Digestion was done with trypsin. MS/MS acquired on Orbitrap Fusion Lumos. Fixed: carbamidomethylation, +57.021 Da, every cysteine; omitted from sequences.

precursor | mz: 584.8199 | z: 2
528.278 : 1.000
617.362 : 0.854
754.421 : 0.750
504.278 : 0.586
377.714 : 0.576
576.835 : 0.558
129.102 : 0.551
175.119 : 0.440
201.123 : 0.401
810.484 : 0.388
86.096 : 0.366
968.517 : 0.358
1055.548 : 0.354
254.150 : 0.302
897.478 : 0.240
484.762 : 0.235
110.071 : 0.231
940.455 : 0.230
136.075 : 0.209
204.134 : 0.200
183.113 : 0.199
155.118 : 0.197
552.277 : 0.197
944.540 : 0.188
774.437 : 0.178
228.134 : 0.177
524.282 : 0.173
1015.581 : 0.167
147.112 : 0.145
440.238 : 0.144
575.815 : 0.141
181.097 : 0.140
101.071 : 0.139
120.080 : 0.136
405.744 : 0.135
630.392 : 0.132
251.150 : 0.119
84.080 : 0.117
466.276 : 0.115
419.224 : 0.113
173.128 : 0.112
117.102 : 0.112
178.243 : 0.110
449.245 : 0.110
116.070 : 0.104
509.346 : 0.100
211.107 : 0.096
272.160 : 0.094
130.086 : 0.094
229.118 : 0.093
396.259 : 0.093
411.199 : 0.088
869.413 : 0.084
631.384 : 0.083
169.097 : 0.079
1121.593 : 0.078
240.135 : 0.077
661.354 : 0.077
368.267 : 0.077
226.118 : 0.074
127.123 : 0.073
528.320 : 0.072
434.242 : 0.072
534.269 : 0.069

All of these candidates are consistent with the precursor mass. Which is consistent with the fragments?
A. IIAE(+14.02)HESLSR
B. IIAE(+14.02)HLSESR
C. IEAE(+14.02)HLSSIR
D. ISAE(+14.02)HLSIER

The answer is D.

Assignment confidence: fairly confident, 90%
Assignments:
ion	m/z
y9++	528.28
y5	617.36
y6	754.42
y4	504.28
y6++	377.71
y1	175.12
b2	201.12
L/I immonium	86.10
y8	968.52
y9	1055.55
b3-H2O	254.15
y7	897.48
y8++	484.76
H immonium	110.07
b2-H2O	183.11
b5	552.28
a5	524.28
y7-H2O++	440.24
p-H2O++	575.82
internal HL	251.15
a2	173.13
y7++	449.25
b3	272.16
b5-H2O	534.27